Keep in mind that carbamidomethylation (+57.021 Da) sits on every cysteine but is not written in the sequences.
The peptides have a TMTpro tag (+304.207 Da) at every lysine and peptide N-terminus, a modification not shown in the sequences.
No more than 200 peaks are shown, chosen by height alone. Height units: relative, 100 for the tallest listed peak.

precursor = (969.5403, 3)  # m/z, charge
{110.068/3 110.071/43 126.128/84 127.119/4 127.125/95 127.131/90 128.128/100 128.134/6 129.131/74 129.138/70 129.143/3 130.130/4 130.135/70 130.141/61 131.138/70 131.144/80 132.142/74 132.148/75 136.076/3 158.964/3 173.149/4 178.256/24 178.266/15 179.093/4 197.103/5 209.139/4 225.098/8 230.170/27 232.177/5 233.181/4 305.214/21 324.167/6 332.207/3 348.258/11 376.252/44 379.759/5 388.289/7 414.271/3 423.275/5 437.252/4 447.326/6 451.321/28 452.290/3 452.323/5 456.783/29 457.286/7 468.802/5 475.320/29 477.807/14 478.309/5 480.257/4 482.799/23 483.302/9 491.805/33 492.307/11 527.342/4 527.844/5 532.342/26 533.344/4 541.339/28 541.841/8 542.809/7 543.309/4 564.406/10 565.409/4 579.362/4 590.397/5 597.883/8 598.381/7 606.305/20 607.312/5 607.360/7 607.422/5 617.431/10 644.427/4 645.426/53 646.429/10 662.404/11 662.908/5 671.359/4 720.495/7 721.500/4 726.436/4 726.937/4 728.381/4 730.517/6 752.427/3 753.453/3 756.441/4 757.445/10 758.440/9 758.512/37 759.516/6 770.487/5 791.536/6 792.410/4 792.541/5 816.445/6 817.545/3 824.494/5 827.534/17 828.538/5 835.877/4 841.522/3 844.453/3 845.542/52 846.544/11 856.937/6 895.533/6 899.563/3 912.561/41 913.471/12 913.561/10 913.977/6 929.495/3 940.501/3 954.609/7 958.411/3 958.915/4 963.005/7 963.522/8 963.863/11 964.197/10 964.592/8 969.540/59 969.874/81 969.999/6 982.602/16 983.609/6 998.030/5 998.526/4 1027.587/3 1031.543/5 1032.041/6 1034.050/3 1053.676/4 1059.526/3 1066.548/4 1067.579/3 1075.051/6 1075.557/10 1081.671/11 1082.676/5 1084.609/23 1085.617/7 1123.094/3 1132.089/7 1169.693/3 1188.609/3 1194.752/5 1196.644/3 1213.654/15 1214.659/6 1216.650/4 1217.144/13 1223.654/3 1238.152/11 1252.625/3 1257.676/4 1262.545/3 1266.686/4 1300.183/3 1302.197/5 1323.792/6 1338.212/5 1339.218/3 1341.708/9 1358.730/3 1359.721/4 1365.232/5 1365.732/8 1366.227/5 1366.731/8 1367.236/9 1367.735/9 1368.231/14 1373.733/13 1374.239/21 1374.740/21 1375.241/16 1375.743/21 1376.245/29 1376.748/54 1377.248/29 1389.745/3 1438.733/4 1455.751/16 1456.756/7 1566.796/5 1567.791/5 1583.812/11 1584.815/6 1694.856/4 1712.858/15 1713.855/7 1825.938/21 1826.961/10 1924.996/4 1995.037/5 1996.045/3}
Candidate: AVGLISHVLEQNQEGDAAYRK (99%)
Modified residues: only the fixed ones; Elemental formula: C115[13C]14H210N32[15N]4O39; Precursor error: +2.9 ppm; Cleavages seen: 20 of 20; From protein: Methylglutaconyl-CoA hydratase, mitochondrial (Auh, Q9JLZ3); Species: Mus musculus; Stretches of unproven order: none
Peak identities: 128.128 -> tag reporter, 127.125 -> tag reporter, 127.131 -> tag reporter, 126.128 -> tag reporter, 969.874 -> precursor+++ isotope, 131.144 -> tag reporter, 132.148 -> tag reporter, 129.131 -> tag reporter, 132.142 -> tag reporter, 130.135 -> tag reporter, 131.138 -> tag reporter, 129.138 -> tag reporter, 130.141 -> tag reporter, 969.540 -> precursor+++, 645.426 -> b(4), 845.542 -> b(6), 376.252 -> b(1), 110.071 -> imm. H, 912.561 -> y(5), 758.512 -> b(5), 491.805 -> b(7)++, 475.320 -> b(2), 456.783 -> y(5)++, 541.339 -> b(8)++, 451.321 -> y(1), 532.342 -> b(3), 1084.609 -> y(7), 482.799 -> b(7)-H2O++, 305.214 -> intact tag, 1825.938 -> y(13), 827.534 -> b(6)-H2O, 1455.751 -> y(10), 982.602 -> b(7), 1712.858 -> y(12), 1213.654 -> y(8), 913.471 -> y(13)++, 348.258 -> a(1), 492.307 -> b(7)++ isotope, 1081.671 -> b(8), 1583.812 -> y(11), 846.544 -> b(6) isotope, 662.404 -> b(10)++, 646.429 -> b(4) isotope, 617.431 -> a(4), 913.561 -> y(5) isotope, 1075.557 -> y(16)++ isotope, 1341.708 -> y(9), 483.302 -> b(7)-H2O++ isotope, 964.592 -> b(7)-H2O, 225.098 -> internal SH, 541.841 -> b(8)++ isotope, 597.883 -> b(9)++, 1085.617 -> y(7) isotope, 598.381 -> b(9)++ isotope, 1456.756 -> y(10) isotope, 954.609 -> a(7), 963.005 -> y(14)++, 1713.855 -> y(12) isotope, 457.286 -> y(5)++ isotope, 542.809 -> y(7)++, 759.516 -> b(5) isotope, 324.167 -> internal SHV, 128.134 -> tag reporter, 913.977 -> y(13)++ isotope, 1075.051 -> y(16)++, 1323.792 -> b(10), 1032.041 -> y(15)++ isotope, 856.937 -> y(12)++, 1214.659 -> y(8) isotope, 895.533 -> y(5)-NH3, 730.517 -> a(5), 1584.815 -> y(11) isotope, 447.326 -> a(2), 983.609 -> b(7) isotope, 1566.796 -> y(11)-NH3, 824.494 -> y(4)-NH3, 197.103 -> internal SH-CO, 1031.543 -> y(15)++, 770.487 -> y(3), 1082.676 -> b(8) isotope, 1194.752 -> b(9), 828.538 -> b(6)-H2O isotope, 662.908 -> b(10)++ isotope, 607.422 -> y(2), 998.030 -> b(16)++, 590.397 -> y(2)-NH3, 1995.037 -> b(16), 452.323 -> y(1) isotope, 1567.791 -> y(11)-NH3 isotope, 533.344 -> b(3) isotope, 1694.856 -> y(12)-H2O, 671.359 -> y(9)++, 130.130 -> tag reporter, 543.309 -> y(7)++ isotope, 1053.676 -> a(8), 1216.650 -> y(19)++, 127.119 -> tag reporter, 726.436 -> b(11)++, 726.937 -> b(11)++ isotope, 1066.548 -> y(16)-NH3++, 437.252 -> internal ISHV, 1924.996 -> y(14), 1438.733 -> y(10)-NH3, 792.410 -> y(11)++, 728.381 -> y(10)++, 1257.676 -> y(20)-NH3++, 998.526 -> b(16)++ isotope, 753.453 -> y(3)-NH3, 1067.579 -> y(7)-NH3, 129.143 -> tag reporter, 844.453 -> y(20)+++, 841.522 -> y(4), 1996.045 -> b(16) isotope, 136.076 -> imm. Y, 1027.587 -> y(6), 817.545 -> a(6)

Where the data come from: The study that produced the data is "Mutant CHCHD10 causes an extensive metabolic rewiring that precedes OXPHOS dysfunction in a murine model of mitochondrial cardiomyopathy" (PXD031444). This sample is of Mus musculus origin. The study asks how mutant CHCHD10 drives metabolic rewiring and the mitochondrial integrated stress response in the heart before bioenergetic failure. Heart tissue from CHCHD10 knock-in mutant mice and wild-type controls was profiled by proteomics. The sample: material: heart. Protein cleavage by trypsin. The instrument was Orbitrap Fusion Lumos, and the fragmentation method was HCD.